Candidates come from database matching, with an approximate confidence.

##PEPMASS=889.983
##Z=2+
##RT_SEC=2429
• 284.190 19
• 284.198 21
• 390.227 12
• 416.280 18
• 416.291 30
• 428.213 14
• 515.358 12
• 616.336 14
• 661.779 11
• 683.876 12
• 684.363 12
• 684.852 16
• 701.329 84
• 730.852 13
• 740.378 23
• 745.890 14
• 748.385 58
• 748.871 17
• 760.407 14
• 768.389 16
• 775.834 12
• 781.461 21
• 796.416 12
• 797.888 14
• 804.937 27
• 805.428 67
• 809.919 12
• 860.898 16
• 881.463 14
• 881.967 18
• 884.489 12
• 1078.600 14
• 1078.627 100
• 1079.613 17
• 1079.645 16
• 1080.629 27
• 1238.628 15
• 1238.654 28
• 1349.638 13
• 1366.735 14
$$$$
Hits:
- GIIEQC(+57.02)PSIEHVAVVK [99%]
PTMs: carbamidomethylation on C6; Calculated mass: 1777.9397 Da; Explained intensity: 50%; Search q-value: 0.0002; Observed mass: 1777.951 Da
Assignments:
  284.20 b3
  416.29 y4
  515.36 y5
  683.88 y12(2+)
  701.33 b6
  748.39 y13(2+)
  781.46 y7
  796.42 y14-NH3(2+)
  804.94 y14(2+)
  881.46 parent-NH3(2+)
  881.97 parent-NH3(2+) 13C
  1078.63 y10
  1238.65 y11
  1366.74 y12

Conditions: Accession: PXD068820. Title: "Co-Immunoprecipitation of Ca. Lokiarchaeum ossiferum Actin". The sample was taken from Candidatus Lokiarchaeum ossiferum. Recorded for this sample: material: formaldehyde-crosslinked cell lysate; treatment: anti-Lokiactin antibody pull-down; extract: immunoprecipitation, on-bead digest. Protein digestion was performed with trypsin. The instrument was timsTOF HT.